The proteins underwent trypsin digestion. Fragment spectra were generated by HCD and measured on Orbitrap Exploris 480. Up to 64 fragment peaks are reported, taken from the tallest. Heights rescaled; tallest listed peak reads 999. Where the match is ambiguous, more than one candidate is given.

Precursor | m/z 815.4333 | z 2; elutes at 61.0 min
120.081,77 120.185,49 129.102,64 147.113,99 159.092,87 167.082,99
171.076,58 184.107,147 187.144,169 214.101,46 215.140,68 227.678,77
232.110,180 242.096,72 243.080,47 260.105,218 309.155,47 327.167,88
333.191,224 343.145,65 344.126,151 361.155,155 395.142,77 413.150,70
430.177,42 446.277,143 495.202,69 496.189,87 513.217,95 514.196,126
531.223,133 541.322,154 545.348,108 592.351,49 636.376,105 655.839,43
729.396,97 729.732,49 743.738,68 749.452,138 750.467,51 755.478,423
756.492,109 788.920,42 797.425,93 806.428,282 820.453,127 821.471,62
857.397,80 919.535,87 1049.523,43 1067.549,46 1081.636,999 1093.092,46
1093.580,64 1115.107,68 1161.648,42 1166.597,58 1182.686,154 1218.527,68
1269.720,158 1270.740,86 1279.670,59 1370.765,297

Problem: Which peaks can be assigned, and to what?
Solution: 147.113 [y1 +K] | 333.191 [y2 +W] | 446.277 [y3 +I] | 545.348 [y4 +V] | 755.478 [y6 +PI] | 1081.636 [y9 +PTQ] | 541.322 [y9²⁺] | 1182.686 [y10 +T] | 1269.720 [y11 +S] | 1370.765 [y12 +T] | 260.105 [b2 +QM] | 361.155 [b3 +T] | 129.102 [y1-H2O] | 242.096 [b2-H2O] | 243.080 [b2-NH3] | 343.145 [b3-H2O] | 344.126 [b3-NH3] | 430.177 [b4-H2O] | 531.223 [b5-H2O] | 1166.597 [b11-H2O] | 1279.670 [b12-H2O] | 232.110 [a2] | 806.428 [precursor-H2O²⁺] | 309.155 [internal-PTQ-H2O] | 327.167 [internal-PTQ] | 159.092 [immonium W]

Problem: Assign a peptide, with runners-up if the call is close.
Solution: QMTSTPTQPIVIWK
Probability correct: 99%

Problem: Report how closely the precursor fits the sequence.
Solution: Computed m/z 815.4371, giving -4.6 ppm error.

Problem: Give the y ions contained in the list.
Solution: y1, y2, y3, y4, y6, y9, y10, y11 and y12.